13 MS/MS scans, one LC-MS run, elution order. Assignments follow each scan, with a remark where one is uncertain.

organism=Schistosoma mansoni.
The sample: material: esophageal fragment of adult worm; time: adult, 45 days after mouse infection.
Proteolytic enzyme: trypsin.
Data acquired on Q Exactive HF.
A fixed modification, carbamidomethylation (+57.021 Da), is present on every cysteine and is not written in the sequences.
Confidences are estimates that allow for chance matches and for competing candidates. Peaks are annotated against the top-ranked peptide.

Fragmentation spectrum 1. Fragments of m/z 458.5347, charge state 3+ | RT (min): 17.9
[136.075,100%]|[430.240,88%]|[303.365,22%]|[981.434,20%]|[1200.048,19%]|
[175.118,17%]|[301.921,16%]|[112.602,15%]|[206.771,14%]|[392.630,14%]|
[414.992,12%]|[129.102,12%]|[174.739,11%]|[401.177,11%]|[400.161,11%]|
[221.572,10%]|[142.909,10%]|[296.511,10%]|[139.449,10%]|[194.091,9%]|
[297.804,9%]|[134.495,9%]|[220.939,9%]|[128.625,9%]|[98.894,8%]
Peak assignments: 175.118 y1 +R | 430.240 y4 +PSA | 136.075 imm. Y
Ranked matches:
1) KTCSSCGYPSAR | 60%
2) another sequence or form | 40%

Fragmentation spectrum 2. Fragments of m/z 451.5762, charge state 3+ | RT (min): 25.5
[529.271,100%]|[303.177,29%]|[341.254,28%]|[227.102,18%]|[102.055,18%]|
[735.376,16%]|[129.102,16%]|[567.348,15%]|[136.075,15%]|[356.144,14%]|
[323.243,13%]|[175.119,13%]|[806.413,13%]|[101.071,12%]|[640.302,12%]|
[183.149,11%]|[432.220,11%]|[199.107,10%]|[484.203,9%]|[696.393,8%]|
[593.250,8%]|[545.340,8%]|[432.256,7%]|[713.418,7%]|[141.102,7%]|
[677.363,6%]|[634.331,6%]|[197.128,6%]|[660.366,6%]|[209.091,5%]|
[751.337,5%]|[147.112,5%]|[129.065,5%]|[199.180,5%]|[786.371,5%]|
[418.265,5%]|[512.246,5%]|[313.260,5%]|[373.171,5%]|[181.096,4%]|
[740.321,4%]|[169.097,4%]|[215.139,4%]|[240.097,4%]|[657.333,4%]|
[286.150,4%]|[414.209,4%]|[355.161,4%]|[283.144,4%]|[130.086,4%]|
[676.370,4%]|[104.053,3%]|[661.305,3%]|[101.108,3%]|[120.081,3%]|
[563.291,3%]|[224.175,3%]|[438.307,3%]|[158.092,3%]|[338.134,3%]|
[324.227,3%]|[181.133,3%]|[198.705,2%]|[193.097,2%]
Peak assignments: 175.119 y1 +R | 303.177 y2 +Q | 432.220 y3 +E | 529.271 y4 +P | 657.333 y5 +Q | 786.371 y6 +E | 341.254 b3 +KLV | 438.307 b4 +P | 567.348 b5 +E | 696.393 b6 +E | 158.092 y1-NH3 | 286.150 y2-NH3 | 414.209 y3-H2O | 512.246 y4-NH3 | 640.302 y5-NH3 | 224.175 b2-H2O | 323.243 b3-H2O | 324.227 b3-NH3 | 101.108 a1 | 313.260 a3 | 197.128 int. VP | 199.107 int. PE-CO | 209.091 int. PE-H2O | 227.102 int. PE | 338.134 int. PEE-H2O | 355.161 int. EQP | 356.144 int. PEE | 484.203 int. PEEQ | 101.071 imm. Q | 102.055 imm. E
Ranked matches:
1) KLVPEEQPEQR | 99%
Theoretical neutral mass: 1351.7096 Da
Matched intensity: 64%

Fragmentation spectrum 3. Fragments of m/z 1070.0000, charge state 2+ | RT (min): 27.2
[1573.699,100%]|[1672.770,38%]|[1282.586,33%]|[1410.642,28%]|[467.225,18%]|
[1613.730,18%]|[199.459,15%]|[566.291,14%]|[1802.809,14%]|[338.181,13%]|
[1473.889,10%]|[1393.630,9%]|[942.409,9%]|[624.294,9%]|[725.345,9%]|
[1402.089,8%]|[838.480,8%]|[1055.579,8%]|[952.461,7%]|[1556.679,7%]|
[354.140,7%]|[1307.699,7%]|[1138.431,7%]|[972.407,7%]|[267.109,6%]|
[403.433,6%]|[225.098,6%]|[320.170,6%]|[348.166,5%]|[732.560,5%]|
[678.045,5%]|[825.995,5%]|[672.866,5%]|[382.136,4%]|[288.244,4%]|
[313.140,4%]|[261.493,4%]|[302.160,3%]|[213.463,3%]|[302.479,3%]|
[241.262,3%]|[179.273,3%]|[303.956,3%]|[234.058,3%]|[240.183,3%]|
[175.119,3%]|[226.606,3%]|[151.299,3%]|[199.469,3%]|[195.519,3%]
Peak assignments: 175.119 y1 +R | 624.294 y6 | 725.345 y7 +T | 952.461 y9 +QV | 1282.586 y12 +SNE | 1410.642 y13 +Q | 1573.699 y14 +Y | 1672.770 y15 +V | 338.181 b3 +ISH | 467.225 b4 +E | 566.291 b5 +V | 1393.630 y13-NH3 | 1556.679 y14-NH3 | 320.170 b3-H2O | 225.098 int. SH | 267.109 int. HE | 354.140 int. SHE
Ranked matches:
1) ISHEVYQSNEQVTTSSSSR | 99%
Theoretical neutral mass: 2137.9876 Da
Matched intensity: 62%

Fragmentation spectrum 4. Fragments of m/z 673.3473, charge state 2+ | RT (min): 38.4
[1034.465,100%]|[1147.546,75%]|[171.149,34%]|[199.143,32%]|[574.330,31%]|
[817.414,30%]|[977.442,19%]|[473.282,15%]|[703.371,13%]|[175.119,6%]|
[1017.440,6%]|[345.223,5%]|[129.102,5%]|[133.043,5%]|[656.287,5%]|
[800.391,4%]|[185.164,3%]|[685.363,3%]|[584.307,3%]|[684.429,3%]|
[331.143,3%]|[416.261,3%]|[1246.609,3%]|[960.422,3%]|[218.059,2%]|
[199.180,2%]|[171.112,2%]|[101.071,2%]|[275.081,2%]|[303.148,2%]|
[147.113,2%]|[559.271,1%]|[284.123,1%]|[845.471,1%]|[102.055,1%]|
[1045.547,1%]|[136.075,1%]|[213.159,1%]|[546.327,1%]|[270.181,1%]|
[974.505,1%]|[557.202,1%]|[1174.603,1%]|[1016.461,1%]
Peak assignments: 175.119 y1 +R | 345.223 y3 +GL | 416.261 y4 +A | 473.282 y5 +G | 574.330 y6 +T | 703.371 y7 +E | 817.414 y8 +N | 977.442 y9 +C | 1034.465 y10 +G | 1147.546 y11 +L | 1246.609 y12 +V | 199.143 b2 +VV | 685.363 y7-H2O | 800.391 y8-NH3 | 960.422 y9-NH3 | 1016.461 y10-H2O | 1017.440 y10-NH3 | 171.149 a2 | 171.112 int. LG | 185.164 int. VL-CO | 213.159 int. VL | 218.059 int. GC | 270.181 int. VLG | 275.081 int. CN | 331.143 int. LGC | 102.055 imm. E | 133.043 imm. C(cam)
Ranked matches:
1) VVLGCNETGAGLR | 99%
Theoretical neutral mass: 1344.6820 Da
Matched intensity: 92%

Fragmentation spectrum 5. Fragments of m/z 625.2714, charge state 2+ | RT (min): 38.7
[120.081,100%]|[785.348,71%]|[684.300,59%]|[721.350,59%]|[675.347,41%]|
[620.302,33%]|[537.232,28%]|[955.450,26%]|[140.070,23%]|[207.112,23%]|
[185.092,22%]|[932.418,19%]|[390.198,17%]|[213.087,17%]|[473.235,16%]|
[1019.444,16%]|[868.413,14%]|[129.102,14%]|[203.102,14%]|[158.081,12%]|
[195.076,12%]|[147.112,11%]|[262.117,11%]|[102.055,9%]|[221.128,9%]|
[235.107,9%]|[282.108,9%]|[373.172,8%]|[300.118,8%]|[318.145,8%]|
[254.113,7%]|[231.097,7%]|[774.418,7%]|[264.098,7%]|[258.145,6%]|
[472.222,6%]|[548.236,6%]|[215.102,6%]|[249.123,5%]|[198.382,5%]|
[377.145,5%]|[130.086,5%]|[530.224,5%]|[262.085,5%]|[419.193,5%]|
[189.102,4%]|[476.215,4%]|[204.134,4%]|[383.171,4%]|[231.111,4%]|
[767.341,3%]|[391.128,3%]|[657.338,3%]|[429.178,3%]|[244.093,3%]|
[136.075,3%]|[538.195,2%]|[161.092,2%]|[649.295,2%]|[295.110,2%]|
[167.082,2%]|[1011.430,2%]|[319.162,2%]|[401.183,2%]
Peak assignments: 147.112 y1 +K | 390.198 y3 +NE | 537.232 y4 +M[Oxidation] | 684.300 y5 +F | 785.348 y6 +T | 932.418 y7 +F | 1019.444 y8 +S | 231.097 b2 +ET | 129.102 y1-H2O | 130.086 y1-NH3 | 258.145 y2-H2O | 373.172 y3-NH3 | 473.235 y4-CH4SO | 620.302 y5-CH4SO | 721.350 y6-CH4SO | 767.341 y6-H2O | 868.413 y7-CH4SO | 955.450 y8-CH4SO | 213.087 b2-H2O | 300.118 b3-H2O | 548.236 b5-H2O | 102.055 a1 | 203.102 a2 | 207.112 int. SF-CO | 221.128 int. FT-CO | 231.111 int. FT-H2O | 235.107 int. SF | 244.093 int. NE | 249.123 int. FT | 262.085 int. M[Oxidation]N | 295.110 int. FM[Oxidation] | 391.128 int. M[Oxidation]NE | 538.195 int. FM[Oxidation]NE | 120.081 imm. F
Ranked matches:
1) ETSFTFM[Oxidation]NEK | 99%
Theoretical neutral mass: 1248.5333 Da
Matched intensity: 73%
Further peaks fit a co-eluting peptide: VDFNVPMKDGK, charge 2, m/z 625.31; its peaks: 204.134 y2 | 215.102 b2 | 319.162 y3 | 476.215 b4 | 675.347 y6 | 774.418 y7

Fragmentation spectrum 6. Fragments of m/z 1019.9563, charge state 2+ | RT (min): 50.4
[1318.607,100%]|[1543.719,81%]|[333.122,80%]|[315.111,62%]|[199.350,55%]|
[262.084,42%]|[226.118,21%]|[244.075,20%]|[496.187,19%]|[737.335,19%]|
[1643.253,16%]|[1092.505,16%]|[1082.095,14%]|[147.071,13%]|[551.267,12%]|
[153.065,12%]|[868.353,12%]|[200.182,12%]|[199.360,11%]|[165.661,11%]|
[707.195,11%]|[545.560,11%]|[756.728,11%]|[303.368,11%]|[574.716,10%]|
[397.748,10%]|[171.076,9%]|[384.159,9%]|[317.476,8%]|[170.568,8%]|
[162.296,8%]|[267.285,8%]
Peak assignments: 551.267 y4 | 737.335 y6 +GE | 1092.505 y9 +NQL | 1318.607 y11 +PE | 1543.719 y13 +PQ | 262.084 b2 +CT | 333.122 b3 +A | 496.187 b4 +Y | 244.075 b2-H2O | 315.111 b3-H2O | 226.118 int. PQ
Ranked matches:
1) CTAYPQPENQLGECMIK | 90%
Theoretical neutral mass: 2037.8958 Da
Matched intensity: 64%

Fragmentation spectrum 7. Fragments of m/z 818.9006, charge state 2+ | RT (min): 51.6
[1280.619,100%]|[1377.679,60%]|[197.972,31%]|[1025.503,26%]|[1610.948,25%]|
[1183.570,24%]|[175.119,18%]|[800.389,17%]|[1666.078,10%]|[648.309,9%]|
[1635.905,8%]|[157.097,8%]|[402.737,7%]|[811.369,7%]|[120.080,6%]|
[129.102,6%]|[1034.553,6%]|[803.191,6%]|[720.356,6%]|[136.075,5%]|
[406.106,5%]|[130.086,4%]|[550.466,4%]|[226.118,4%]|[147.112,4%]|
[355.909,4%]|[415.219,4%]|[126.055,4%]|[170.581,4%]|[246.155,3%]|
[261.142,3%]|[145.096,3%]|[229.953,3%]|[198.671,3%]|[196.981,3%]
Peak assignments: 175.119 y1 +R | 246.155 y2 +A | 648.309 y5 +WSE | 811.369 y6 +Y | 1025.503 y8 +TL | 1183.570 y10 +SA | 1280.619 y11 +P | 1377.679 y12 +P | 145.096 a2 | 136.075 imm. Y
Ranked matches:
1) TASPPSATLYWSEAR | 99%
Theoretical neutral mass: 1635.7893 Da
Matched intensity: 58%

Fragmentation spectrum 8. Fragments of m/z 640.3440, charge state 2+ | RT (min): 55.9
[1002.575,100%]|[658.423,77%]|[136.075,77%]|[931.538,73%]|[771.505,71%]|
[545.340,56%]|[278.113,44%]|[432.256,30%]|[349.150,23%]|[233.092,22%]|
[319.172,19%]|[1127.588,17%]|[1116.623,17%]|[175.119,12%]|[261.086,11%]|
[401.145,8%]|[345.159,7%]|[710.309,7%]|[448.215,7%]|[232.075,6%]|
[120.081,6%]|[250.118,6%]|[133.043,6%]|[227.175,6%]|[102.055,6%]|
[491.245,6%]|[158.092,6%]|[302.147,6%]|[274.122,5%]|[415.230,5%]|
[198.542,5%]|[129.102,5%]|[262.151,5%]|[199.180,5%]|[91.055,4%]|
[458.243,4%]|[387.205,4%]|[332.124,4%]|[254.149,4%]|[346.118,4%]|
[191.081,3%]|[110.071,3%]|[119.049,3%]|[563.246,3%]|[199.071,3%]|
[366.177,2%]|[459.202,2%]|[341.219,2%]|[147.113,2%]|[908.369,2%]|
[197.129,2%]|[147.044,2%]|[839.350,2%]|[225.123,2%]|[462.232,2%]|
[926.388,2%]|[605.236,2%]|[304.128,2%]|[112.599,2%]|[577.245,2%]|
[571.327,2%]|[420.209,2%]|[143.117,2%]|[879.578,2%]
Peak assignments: 175.119 y1 +R | 262.151 y2 +S | 319.172 y3 +G | 432.256 y4 +I | 545.340 y5 +I | 658.423 y6 +I | 771.505 y7 +L | 931.538 y8 +C | 1002.575 y9 +A | 1116.623 y10 +N | 278.113 b2 +YN | 349.150 b3 +A | 158.092 y1-NH3 | 302.147 y3-NH3 | 415.230 y4-NH3 | 261.086 b2-NH3 | 332.124 b3-NH3 | 605.236 b5-NH3 | 250.118 a2 | 199.180 int. LI-CO | 227.175 int. LI | 232.075 int. AC | 274.122 int. CL | 345.159 int. ACL | 346.118 int. NAC | 387.205 int. CLI | 458.243 int. ACLI | 459.202 int. NACL | 133.043 imm. C(cam) | 136.075 imm. Y
Ranked matches:
1) YNACLIIIGSR | 99%
Theoretical neutral mass: 1278.6754 Da
Matched intensity: 83%

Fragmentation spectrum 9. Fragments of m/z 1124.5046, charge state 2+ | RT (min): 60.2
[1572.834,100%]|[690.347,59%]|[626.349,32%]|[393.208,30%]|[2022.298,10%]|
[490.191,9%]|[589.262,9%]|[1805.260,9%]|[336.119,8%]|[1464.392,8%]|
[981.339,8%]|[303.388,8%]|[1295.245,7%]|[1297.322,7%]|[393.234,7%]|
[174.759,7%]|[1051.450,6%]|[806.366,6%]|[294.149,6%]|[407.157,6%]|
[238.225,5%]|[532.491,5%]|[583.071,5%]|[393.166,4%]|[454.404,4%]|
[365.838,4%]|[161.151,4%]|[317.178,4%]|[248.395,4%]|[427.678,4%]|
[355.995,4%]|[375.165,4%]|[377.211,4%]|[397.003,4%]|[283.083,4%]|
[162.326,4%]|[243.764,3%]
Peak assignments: 294.149 y2 +M[Oxidation]K | 690.347 y6 | 336.119 b3 +DGY | 407.157 b4 +A | 1051.450 b10 | 626.349 y6-CH4SO | 490.191 b5-H2O | 589.262 b6-H2O
Ranked matches:
1) DGYATVLDTDSEYQPGELM[Oxidation]K | 90%
Theoretical neutral mass: 2246.9889 Da
Matched intensity: 33%

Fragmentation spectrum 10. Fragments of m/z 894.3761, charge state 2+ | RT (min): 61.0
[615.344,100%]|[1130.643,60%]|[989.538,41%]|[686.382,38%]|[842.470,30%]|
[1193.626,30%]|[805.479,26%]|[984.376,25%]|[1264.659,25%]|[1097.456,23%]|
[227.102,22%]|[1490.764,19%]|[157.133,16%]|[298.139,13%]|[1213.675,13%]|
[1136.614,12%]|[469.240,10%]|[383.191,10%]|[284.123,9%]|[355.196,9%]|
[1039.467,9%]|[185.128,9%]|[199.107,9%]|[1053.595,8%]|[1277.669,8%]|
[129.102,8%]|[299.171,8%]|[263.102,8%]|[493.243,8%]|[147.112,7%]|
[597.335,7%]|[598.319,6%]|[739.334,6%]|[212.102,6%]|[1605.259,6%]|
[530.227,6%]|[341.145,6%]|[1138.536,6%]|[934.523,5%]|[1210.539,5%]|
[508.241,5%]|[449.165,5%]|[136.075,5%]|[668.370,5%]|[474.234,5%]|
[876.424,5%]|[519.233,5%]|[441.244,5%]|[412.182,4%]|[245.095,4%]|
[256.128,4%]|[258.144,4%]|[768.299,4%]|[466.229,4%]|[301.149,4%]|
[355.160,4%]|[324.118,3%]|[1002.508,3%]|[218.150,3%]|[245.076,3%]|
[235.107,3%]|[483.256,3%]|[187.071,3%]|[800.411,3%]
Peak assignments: 147.112 y1 +K | 493.243 y4 +SMQ | 768.299 y6 +CD | 984.376 y8 +SE | 1097.456 y9 +L | 1210.539 y10 +L | 263.102 b2 +FD | 449.165 b4 +AD | 129.102 y1-H2O | 258.144 y2-NH3 | 245.095 b2-H2O | 235.107 a2
Ranked matches:
1) FDADELLSECDSMQK | 90%
Theoretical neutral mass: 1786.7390 Da
Matched intensity: 14%
Further peaks fit a co-eluting peptide: AINPEAGFFGVAPGTNVK, charge 2, m/z 894.97; its peaks: 185.128 b2 | 299.171 b3 | 615.344 y6 | 686.382 y7 | 842.470 y9 | 989.538 y10 | 1136.614 y11 | 1193.626 y12 | 1264.659 y13 | 1490.764 y15

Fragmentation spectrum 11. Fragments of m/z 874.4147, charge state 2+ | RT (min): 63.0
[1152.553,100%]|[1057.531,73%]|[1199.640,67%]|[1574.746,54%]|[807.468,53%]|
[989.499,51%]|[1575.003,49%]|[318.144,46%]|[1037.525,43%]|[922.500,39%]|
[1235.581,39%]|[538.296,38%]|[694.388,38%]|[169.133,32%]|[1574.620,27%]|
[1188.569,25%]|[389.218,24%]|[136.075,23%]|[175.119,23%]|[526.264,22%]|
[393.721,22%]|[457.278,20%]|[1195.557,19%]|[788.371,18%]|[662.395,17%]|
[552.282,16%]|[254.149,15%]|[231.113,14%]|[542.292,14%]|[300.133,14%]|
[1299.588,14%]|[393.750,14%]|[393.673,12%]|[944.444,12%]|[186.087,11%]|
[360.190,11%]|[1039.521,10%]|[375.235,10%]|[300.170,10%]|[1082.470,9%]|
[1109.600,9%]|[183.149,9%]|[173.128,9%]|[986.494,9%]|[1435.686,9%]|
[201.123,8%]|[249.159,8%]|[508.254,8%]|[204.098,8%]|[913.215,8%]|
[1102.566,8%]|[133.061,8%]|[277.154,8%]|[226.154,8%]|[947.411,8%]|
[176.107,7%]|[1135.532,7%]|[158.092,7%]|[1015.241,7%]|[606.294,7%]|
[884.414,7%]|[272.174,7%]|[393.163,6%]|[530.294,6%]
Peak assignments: 175.119 y1 +R | 375.235 y3 +SL | 538.296 y4 +Y | 694.388 y6 +GV | 807.468 y7 +L | 922.500 y8 +D | 1037.525 y9 +D | 1152.553 y10 +D | 1299.588 y11 +M[Oxidation] | 158.092 y1-NH3 | 1135.532 y10-NH3 | 1235.581 y11-CH4SO | 231.113 b2-H2O | 318.144 b3-H2O | 136.075 imm. Y
Ranked matches:
1) FTSLM[Oxidation]DDDLGVYSLR | 99%
Theoretical neutral mass: 1746.8135 Da
Matched intensity: 37%

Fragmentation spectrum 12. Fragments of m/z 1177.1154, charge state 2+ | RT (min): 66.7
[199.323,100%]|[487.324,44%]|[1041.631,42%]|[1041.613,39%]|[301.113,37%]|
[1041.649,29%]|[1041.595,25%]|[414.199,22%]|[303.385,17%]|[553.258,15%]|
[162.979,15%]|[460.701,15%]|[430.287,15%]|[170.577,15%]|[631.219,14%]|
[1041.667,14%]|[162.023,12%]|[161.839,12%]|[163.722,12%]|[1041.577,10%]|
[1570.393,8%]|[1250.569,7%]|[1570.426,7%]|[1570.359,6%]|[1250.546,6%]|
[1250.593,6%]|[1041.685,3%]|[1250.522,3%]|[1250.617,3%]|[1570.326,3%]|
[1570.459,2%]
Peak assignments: 487.324 y4 | 1041.631 y10 | 301.113 b4 | 414.199 b5 +I
Ranked matches:
1) GGDAILDDQIDAQPSGSIIVLQK | 60%
2) another sequence or form | 40%

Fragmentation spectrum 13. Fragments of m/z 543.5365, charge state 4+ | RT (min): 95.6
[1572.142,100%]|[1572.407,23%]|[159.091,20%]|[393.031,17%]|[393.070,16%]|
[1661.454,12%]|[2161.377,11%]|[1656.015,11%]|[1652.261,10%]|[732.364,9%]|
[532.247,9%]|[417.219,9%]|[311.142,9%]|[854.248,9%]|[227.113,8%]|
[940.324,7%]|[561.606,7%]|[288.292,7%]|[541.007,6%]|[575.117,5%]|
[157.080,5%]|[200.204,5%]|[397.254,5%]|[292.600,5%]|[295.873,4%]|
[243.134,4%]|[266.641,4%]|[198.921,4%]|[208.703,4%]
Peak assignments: 417.219 y4 | 532.247 y5 +D | 732.364 y7 +SL
Ranked matches:
1) KKLEQDINELEVSLDGANR | 60%
2) another sequence or form | 40%